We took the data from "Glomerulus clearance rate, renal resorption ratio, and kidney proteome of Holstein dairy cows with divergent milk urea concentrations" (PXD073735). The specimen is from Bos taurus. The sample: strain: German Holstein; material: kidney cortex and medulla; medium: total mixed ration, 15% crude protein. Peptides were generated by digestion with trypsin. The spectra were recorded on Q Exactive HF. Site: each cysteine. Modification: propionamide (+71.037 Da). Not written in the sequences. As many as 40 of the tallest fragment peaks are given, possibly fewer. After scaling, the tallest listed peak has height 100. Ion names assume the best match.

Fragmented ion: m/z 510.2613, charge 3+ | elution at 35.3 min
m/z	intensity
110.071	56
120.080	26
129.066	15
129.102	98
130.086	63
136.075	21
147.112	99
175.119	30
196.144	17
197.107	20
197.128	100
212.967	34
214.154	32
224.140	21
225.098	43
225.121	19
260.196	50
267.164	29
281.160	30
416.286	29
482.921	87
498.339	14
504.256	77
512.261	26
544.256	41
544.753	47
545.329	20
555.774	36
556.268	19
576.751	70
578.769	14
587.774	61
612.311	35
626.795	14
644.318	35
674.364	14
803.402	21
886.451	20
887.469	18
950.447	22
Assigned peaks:
m/z 110.071: immonium H
m/z 129.102: y1-H2O
m/z 130.086: y1-NH3
m/z 147.112: y1
m/z 214.154: a2
m/z 224.140: b2-H2O
m/z 225.098: SH internal
m/z 225.121: b2-NH3
m/z 260.196: y2
m/z 281.160: b5-H2O++
m/z 416.286: y4
m/z 504.256: p-H2O+++
m/z 512.261: y9-CH4SO++
m/z 544.256: y9++
m/z 544.753: y9++ M+1
m/z 545.329: y5
m/z 555.774: y10-CH4SO++
m/z 576.751: b10-H2O++
m/z 578.769: y10-H2O++
m/z 587.774: y10++
m/z 612.311: y11-CH4SO++
m/z 644.318: y11++
m/z 674.364: y6
m/z 803.402: y7
m/z 886.451: y8-CH4SO
m/z 950.447: y8
Proposed peptide: QLLSHM(+15.99)EEEGVIK (prob. 99%)
Calculated monoisotopic mass: 1527.7603 Da
Precursor mass error: +1.2 ppm
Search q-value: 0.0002
Protein match: Phosphoenolpyruvate carboxykinase, cytosolic [GTP] (PCK1, Q8HYZ4)
Protein positions: 55-67
Protein's organism: Bos taurus
Measured neutral mass: 1527.762 Da